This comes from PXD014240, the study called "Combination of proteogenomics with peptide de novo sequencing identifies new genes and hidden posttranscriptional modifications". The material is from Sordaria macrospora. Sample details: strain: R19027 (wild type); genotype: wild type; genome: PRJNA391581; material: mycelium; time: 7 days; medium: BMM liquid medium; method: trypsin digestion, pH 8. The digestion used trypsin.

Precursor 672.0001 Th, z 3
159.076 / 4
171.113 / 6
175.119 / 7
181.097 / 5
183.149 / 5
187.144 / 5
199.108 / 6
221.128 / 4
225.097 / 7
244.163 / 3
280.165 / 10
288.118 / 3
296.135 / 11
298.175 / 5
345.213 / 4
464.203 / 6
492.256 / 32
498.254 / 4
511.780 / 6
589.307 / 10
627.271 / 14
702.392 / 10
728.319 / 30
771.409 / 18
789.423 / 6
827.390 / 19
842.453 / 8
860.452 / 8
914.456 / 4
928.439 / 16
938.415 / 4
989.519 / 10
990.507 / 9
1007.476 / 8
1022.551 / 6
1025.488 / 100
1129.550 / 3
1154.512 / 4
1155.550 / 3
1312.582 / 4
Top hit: SHAPVPISAEPTVTYSSDR
Match probability: 99%
PTMs: none
Molecular formula: C87H136N24O31
Theoretical neutral mass: 2012.9803 Da
Explained intensity: 83%
Cleavages seen: 14 of 18
From protein: 5'-nucleotidase (SMACR_07294, A0A8S8ZNS7)
Species: Sordaria macrospora
Neutral mass: 2012.978 Da
Residues whose order the peaks leave open: S1-H2, P4-V5, S16-D18
Peak assignments:
159.076 / 4 "SA internal"
171.113 / 6 "PT-28 internal"
175.119 / 7 "y1"
181.097 / 5 "PT-18 internal"
183.149 / 5 "none"
187.144 / 5 "none"
199.108 / 6 "PT internal"
221.128 / 4 "none"
225.097 / 7 "b2"
244.163 / 3 "none"
280.165 / 10 "PIS-18 internal"
288.118 / 3 "SAE internal"
296.135 / 11 "b3"
298.175 / 5 "PIS internal"
345.213 / 4 "none"
464.203 / 6 "y4"
492.256 / 32 "b5"
498.254 / 4 "PISAE internal"
511.780 / 6 "none"
589.307 / 10 "b6"
627.271 / 14 "y5"
702.392 / 10 "b7"
728.319 / 30 "y6"
771.409 / 18 "b8-18"
789.423 / 6 "b8"
827.390 / 19 "y7"
842.453 / 8 "b9-18"
860.452 / 8 "b9"
914.456 / 4 "none"
928.439 / 16 "y8"
938.415 / 4 "none"
989.519 / 10 "none"
990.507 / 9 "none"
1007.476 / 8 "y9-18"
1022.551 / 6 "none"
1025.488 / 100 "y9"
1129.550 / 3 "none"
1154.512 / 4 "none"
1155.550 / 3 "none"
1312.582 / 4 "none"